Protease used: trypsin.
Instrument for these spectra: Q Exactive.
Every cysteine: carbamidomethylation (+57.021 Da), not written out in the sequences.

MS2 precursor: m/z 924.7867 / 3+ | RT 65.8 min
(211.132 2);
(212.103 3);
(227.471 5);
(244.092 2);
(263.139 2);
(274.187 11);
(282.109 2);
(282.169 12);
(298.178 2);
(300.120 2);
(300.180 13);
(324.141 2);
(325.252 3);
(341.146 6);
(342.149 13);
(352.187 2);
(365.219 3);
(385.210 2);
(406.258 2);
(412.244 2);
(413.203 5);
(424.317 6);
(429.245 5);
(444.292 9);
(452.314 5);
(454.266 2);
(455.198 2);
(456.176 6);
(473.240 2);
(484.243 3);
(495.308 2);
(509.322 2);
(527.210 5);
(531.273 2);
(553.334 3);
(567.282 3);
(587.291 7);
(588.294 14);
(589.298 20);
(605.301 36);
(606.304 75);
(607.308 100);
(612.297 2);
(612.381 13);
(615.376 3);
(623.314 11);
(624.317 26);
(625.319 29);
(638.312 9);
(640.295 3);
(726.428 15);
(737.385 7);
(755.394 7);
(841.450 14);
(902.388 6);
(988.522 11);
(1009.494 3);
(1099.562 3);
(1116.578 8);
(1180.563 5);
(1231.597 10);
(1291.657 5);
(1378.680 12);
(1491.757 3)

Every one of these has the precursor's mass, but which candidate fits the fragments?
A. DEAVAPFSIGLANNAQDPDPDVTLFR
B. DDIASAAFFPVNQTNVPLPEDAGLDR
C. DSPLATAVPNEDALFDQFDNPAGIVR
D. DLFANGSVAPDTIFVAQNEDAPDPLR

C, peptide DSPLATAVPNEDALFDQFDNPAGIVR.

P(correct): 99%
Fragment assignments:
274.187: y2
444.292: y4
612.381: y6
726.428: y7
841.450: y8
988.522: y9
1116.578: y10
1231.597: y11
1378.680: y12
1491.757: y13
1009.494: y18^2
1180.563: y22^2
300.120: b3
413.203: b4
484.243: b5
755.394: b8
298.178: y6-NH3^2
1099.562: y10-NH3
607.308: y11-H2O^2
282.109: b3-H2O
567.282: b6-H2O
638.312: b7-H2O
737.385: b8-H2O
385.210: a4
212.103: internal-PN
244.092: internal-NE
341.146: internal-PNE
454.266: internal-PLATA
456.176: internal-PNED
527.210: internal-PNEDA
553.334: internal-PLATAV
640.295: internal-PNEDAL